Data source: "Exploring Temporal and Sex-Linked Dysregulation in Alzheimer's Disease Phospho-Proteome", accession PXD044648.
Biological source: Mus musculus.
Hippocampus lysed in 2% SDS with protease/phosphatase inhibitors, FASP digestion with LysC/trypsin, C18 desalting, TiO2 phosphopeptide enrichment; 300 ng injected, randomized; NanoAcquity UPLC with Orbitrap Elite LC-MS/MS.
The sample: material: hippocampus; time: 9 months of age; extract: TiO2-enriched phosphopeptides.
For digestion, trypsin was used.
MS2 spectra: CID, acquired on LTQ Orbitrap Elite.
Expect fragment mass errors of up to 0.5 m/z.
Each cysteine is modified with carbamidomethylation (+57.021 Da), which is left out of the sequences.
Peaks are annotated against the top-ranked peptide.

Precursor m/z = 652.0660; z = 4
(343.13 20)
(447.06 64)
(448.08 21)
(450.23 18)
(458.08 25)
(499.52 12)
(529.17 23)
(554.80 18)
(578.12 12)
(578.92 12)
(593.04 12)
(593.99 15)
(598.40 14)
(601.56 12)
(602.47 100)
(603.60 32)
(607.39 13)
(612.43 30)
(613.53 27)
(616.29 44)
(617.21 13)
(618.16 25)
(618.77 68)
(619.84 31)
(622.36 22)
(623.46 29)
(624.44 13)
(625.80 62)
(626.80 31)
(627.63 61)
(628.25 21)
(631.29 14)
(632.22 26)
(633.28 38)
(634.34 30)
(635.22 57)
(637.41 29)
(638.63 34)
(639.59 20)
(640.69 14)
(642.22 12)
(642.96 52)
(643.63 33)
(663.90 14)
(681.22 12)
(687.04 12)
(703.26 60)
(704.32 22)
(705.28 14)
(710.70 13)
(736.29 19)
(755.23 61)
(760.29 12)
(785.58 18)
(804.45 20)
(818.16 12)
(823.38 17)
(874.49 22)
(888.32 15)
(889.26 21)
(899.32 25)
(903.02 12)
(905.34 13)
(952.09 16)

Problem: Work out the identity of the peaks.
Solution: 343.13 y3 +APR; 458.08 y4 +D; 529.17 y5 +A; 616.29 y6 +S; 703.26 y7 +S; 804.45 y15++; 607.39 b5; 736.29 b6 +E; 899.32 b7 +Y; 450.23 b7++; 952.09 b16++; 635.22 b16+++; 903.02 b16-H3PO4++; 627.63 prec-H3PO4++++; 617.21 y6 isotope; 704.32 y7 isotope

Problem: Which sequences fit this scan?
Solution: HNIEIEYVPRKS[Phospho]DAGISSADAPR [near certain, 98%]

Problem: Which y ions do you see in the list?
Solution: y3, y4, y5, y6, y7 and y15.

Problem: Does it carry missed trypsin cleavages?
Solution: Missed cleavages: 2; C-terminal to R10 and K11.

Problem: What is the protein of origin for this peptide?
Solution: Leucine-rich repeat and immunoglobulin-like domain-containing nogo receptor-interacting protein 1 (Lingo1, Q9D1T0), residues 585 to 607.

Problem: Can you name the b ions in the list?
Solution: b5, b6, b7 and b16.